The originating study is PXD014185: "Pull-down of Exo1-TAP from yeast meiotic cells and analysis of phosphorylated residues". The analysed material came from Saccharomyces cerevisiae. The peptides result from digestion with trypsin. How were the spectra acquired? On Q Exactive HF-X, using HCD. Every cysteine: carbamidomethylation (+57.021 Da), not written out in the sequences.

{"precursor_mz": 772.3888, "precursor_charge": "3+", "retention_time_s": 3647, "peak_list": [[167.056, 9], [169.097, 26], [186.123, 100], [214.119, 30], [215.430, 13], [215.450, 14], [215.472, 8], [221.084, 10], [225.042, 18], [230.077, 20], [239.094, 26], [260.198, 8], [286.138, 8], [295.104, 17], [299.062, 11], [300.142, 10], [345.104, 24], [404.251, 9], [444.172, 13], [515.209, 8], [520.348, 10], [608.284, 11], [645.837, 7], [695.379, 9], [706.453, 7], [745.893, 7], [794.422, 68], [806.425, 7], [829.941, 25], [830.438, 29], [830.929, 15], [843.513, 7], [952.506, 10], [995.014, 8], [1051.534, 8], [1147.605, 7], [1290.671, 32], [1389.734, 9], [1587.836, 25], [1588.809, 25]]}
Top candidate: NVNDDVAPTVGSSESHSVFLIK
Confidence in the match: probable
Calculated monoisotopic mass: 2314.1441 Da; Precursor mass error: +0.2 ppm; Share of listed intensity explained: 67%; Bond coverage: 10 of 21; Precursor neutral mass: 2314.145 Da; Stretches of unproven order: N1-V2, N3-V6, G11-S15, S17-V18, F19-L20, I21-K22
Assignments: 186.12: a(2), 794.42: y(15)^2, 1290.67: y(12), 214.12: b(2), 830.44: y(16)^2 isotope, 169.10: internal-AP, 829.94: y(16)^2, 1587.84: y(15), 345.10: internal-NDD, 230.08: internal-ND, 444.17: internal-VNDD, 520.35: y(4), 695.38: y(13)^2, 1389.73: y(13), 1051.53: y(20)^2, 260.20: y(2), 286.14: internal-DVA, 645.84: y(12)^2, 706.45: y(6), 843.51: y(7), 745.89: y(14)^2